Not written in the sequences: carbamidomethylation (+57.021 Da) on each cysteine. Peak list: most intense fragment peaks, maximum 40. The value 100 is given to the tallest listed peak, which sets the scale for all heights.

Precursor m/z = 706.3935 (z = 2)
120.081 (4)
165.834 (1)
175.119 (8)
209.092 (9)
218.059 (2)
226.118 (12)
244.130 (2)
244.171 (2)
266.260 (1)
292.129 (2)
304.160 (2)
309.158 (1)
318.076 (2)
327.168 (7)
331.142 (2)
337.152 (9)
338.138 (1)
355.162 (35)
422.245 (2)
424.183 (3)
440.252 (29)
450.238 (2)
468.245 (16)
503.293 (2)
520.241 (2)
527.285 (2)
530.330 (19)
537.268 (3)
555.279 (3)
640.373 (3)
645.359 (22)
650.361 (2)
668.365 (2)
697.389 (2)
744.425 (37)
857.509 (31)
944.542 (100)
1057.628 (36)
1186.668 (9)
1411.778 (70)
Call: unknown

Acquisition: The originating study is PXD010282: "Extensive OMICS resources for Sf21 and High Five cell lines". Organisms in this study: Spodoptera frugiperda and Trichoplusia ni. Protease: trypsin. Charge deconvolution was applied to those fragments whose charge was readable.